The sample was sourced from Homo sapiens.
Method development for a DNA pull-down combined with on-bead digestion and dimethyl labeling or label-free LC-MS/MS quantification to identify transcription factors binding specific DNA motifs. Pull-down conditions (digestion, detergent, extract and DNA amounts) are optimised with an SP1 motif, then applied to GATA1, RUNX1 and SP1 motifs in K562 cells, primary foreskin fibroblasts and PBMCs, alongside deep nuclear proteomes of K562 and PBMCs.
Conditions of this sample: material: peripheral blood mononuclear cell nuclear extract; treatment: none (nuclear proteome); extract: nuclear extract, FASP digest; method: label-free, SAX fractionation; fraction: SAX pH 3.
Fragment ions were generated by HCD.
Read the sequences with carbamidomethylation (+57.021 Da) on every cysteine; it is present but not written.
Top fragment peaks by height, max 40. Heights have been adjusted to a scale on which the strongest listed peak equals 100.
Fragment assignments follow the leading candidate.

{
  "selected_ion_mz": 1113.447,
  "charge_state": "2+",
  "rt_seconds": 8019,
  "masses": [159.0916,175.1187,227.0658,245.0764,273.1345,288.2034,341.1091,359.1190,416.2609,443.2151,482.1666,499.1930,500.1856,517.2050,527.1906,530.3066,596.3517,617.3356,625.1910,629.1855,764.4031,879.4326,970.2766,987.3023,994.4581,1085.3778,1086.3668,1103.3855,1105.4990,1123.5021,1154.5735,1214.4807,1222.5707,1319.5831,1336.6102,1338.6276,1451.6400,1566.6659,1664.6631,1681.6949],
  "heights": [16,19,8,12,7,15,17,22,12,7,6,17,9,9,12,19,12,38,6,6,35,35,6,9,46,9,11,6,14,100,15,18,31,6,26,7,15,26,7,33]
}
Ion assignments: y9 (1123.5021), y8 (994.4581), y5 (617.3356), y6 (764.4031), y7 (879.4326), y14 (1681.6949), y10 (1222.5707), y11 (1336.6102), y13 (1566.6659), b3 (359.1190), y4 (530.3066), y1 (175.1187), b3-H2O (341.1091), imm. W (159.0916), y2 (288.2034), y12 (1451.6400), y9-H2O (1105.4990), y3 (416.2609), b4-H2O (527.1906), b2 (245.0764), b9-NH3 (1086.3668), b9-H2O (1085.3778), b8-NH3 (987.3023), b2-H2O (227.0658), y14-NH3 (1664.6631), y11-NH3 (1319.5831), b9 (1103.3855)
Candidate: EDNWDDDNVEDDFSNQLR [0.99]
Molecular formula: C91H128N26O40; Calculated mass: 2224.8781 Da; Backbone bonds with an ion: 16 of 17; From protein: 26S proteasome complex subunit SEM1 (SEM1, P60896); Residues: 40-57; Precursor neutral mass: 2224.879 Da